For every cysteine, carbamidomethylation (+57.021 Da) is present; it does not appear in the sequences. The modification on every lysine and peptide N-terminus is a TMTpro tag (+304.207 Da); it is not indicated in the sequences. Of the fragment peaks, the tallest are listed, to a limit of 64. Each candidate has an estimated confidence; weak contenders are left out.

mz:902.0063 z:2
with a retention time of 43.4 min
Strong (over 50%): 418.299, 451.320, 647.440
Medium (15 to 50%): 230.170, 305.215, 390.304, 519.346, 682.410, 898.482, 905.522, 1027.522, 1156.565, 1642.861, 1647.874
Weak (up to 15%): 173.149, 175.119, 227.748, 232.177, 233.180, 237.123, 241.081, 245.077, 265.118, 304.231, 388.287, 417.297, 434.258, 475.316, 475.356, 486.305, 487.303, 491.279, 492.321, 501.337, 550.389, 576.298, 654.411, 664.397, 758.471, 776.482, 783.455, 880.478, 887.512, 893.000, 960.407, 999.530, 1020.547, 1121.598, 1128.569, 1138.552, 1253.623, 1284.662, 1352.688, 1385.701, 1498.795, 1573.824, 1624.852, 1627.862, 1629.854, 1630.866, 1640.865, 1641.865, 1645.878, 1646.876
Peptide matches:
1. ITYTDEEPVK (99%)
Modified residues: only the fixed ones; Monoisotopic mass: 1801.9959 Da; Error: +1.2 ppm; Cleavages seen: 9 of 9; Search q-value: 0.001; Source protein: Heterogeneous nuclear ribonucleoprotein D-like (HNRNPDL, O14979); Position in protein: 279-288; Protein's organism: Homo sapiens; Observed mass: 1801.998 Da
Fragment matches: 237.123 -> int(TY-CO) | 245.077 -> int(DE) | 265.118 -> int(TY) | 305.215 -> cleaved tag | 390.304 -> a1 | 418.299 -> b1 | 451.320 -> y1 | 501.337 -> b2-H2O | 519.346 -> b2 | 550.389 -> y2 | 647.440 -> y3 | 654.411 -> a3 | 664.397 -> b3-H2O | 682.410 -> b3 | 758.471 -> y4-H2O | 776.482 -> y4 | 783.455 -> b4 | 880.478 -> b5-H2O | 887.512 -> y5-H2O | 893.000 -> precursor-H2O 2+ | 898.482 -> b5 | 905.522 -> y5 | 999.530 -> a6 | 1020.547 -> y6 | 1027.522 -> b6 | 1121.598 -> y7 | 1128.569 -> a7 | 1138.552 -> b7-H2O | 1156.565 -> b7 | 1253.623 -> b8 | 1284.662 -> y8 | 1352.688 -> b9 | 1385.701 -> y9

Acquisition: The sample was prepared from Homo sapiens. Proteins were cut into peptides with trypsin. Peptides were fragmented with HCD.